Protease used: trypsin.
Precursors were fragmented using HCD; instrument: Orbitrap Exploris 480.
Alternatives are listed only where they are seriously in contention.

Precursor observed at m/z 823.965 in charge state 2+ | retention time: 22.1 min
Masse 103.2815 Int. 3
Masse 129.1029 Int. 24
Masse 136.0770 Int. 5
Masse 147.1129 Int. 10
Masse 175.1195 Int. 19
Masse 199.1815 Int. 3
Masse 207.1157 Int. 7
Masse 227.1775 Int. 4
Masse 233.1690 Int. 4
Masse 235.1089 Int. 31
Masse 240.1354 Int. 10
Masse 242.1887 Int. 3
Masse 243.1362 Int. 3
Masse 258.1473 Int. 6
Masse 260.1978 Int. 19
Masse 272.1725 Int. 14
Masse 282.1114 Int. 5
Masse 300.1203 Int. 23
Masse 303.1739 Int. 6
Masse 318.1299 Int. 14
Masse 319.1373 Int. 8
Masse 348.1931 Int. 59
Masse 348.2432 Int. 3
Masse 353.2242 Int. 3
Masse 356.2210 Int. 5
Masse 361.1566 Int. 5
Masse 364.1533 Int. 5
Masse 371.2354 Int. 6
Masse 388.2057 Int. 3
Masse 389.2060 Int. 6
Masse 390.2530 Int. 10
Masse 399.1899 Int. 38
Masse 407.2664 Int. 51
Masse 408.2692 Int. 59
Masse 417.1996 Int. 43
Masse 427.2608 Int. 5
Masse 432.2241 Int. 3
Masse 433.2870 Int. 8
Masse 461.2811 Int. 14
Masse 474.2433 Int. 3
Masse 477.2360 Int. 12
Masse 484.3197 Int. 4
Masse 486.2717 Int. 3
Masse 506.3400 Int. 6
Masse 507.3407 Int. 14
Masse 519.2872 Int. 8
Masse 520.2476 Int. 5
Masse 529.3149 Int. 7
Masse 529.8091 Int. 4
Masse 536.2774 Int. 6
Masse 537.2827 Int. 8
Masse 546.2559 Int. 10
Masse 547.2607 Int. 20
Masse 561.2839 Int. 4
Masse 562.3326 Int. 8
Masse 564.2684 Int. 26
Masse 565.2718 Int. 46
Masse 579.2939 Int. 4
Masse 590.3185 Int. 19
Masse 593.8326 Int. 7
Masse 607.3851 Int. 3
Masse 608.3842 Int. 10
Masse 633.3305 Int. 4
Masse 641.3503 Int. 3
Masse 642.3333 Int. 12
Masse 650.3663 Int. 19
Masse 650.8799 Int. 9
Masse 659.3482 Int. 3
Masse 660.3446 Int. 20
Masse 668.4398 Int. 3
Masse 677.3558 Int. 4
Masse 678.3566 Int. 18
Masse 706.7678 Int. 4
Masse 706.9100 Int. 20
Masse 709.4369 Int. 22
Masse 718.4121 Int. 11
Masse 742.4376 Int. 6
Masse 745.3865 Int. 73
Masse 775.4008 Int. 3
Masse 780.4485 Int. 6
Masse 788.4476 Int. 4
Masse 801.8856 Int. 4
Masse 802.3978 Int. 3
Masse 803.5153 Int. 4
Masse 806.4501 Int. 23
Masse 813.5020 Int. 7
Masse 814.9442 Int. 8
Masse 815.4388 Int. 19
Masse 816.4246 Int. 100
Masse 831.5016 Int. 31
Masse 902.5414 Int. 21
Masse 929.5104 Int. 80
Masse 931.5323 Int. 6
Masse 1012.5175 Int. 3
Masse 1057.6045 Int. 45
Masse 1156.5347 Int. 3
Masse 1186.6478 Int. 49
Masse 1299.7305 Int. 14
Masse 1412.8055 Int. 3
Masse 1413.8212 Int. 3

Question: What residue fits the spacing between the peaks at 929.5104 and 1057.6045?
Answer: Difference 128.0941, in line with lysine (K) (residue mass 128.0950).

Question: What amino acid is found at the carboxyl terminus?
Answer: The residue is arginine (R).

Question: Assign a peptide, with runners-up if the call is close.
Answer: YALLEKIAPEESKR, probability 0.99

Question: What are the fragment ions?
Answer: 175.1195: y1, 390.2530: y3, 519.2872: y4, 745.3865: y6, 816.4246: y7, 929.5104: y8, 1057.6045: y9, 1186.6478: y10, 593.8326: y10++, 1299.7305: y11, 650.3663: y11++, 1412.8055: y12, 706.9100: y12++, 742.4376: y13++, 235.1089: b2, 348.1931: b3, 461.2811: b4, 590.3185: b5, 718.4121: b6, 831.5016: b7, 902.5414: b8, 813.5020: b7-H2O, 207.1157: a2, 814.9442: prec-H2O++, 815.4388: prec-NH3++, 199.1815: LL-CO internal, 227.1775: LL internal, 240.1354: EK-H2O internal, 242.1887: KI internal, 243.1362: LE internal, 258.1473: EK internal, 356.2210: LLE internal, 136.0770: imm. Y, 1413.8212: y12 13C

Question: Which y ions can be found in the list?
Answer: y1, y3, y4, y6, y7, y8, y9, y10, y11, y12 and y13.

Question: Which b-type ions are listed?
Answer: b2, b3, b4, b5, b6, b7 and b8.

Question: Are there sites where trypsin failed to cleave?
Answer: The missed-cleavage count is 2, with no cut after K6 and K13.